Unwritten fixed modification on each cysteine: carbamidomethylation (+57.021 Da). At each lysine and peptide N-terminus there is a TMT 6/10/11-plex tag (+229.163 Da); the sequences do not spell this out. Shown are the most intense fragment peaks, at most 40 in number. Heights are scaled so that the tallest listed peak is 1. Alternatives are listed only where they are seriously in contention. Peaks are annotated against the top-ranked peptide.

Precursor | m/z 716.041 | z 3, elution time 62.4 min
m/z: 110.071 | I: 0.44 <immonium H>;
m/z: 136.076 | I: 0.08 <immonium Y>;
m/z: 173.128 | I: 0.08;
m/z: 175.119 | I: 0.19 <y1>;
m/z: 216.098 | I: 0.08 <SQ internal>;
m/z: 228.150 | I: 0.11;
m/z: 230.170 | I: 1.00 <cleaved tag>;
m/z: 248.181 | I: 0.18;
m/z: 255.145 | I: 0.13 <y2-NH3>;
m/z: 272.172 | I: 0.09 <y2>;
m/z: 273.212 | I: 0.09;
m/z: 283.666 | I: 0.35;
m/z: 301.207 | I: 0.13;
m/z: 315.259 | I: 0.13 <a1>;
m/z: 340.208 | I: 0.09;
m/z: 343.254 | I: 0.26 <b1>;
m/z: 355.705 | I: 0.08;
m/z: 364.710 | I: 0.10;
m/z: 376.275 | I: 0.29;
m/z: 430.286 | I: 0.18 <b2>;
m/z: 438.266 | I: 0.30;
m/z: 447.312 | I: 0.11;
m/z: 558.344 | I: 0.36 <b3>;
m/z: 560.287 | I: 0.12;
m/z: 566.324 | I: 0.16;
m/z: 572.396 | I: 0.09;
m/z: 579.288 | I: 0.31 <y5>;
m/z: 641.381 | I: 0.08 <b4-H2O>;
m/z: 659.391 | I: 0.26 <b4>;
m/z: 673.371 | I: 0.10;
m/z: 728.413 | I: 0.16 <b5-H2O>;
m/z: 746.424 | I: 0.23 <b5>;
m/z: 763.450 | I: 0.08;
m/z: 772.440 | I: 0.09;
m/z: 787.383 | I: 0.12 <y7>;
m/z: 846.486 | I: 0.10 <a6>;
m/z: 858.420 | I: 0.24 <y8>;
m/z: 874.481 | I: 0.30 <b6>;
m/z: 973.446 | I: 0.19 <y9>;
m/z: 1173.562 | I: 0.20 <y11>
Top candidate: ISQTSQVSIDAAHGYSPR (high)
Molecular formula: C89[13C]4H149N26[15N]O31; Calculated mass: 2145.1017 Da; Share of listed intensity explained: 67%; Cleavages seen: 13 of 17; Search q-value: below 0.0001; Protein: Ryanodine receptor 2 (Ryr2, E9Q401); Protein positions: 2806-2823; Taxon: Mus musculus

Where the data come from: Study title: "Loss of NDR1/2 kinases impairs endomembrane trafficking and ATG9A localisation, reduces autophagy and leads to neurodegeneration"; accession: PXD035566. The sample derives from Mus musculus. The proteins had been digested by trypsin. The instrument was Orbitrap Eclipse, and the fragmentation method was HCD.